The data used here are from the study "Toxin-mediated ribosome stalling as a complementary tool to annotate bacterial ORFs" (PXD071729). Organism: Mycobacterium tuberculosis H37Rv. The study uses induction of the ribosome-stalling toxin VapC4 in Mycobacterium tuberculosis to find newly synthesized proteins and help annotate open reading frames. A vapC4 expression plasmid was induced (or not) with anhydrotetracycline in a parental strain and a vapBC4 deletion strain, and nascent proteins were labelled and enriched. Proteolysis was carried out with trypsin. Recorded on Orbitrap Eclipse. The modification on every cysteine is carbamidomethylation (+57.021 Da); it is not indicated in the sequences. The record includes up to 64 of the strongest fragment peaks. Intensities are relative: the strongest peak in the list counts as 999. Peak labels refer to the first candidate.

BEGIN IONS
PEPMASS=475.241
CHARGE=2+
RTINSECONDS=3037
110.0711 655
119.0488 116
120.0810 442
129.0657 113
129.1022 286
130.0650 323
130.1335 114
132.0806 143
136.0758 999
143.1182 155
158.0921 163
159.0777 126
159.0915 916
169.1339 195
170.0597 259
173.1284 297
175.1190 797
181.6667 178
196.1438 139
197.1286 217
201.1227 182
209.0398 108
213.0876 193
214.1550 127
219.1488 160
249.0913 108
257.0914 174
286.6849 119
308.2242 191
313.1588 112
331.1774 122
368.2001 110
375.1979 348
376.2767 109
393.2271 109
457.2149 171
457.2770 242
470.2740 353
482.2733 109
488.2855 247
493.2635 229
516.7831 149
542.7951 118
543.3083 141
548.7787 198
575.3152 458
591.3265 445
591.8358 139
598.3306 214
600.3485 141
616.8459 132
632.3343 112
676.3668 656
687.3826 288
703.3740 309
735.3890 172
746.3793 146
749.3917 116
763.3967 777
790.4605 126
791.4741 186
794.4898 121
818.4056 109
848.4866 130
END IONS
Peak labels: 158.0921 [y1-NH3], 159.0915 [imm. W], 175.1190 [y1], 375.1979 [y3], 470.2740 [y4-H2O], 488.2855 [y4], 575.3152 [y5], 676.3668 [y6], 746.3793 [y7-NH3], 763.3967 [y7]
Ranking:
* WSTSIAER - confident, 99%
Elemental formula: C41H64N12O14; Theoretical neutral mass: 948.4665 Da; Explained intensity: 31%; Bond coverage: 6 of 7; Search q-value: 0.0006; Organism: Mycobacterium tuberculosis; Residues the ladder does not order: A6-E7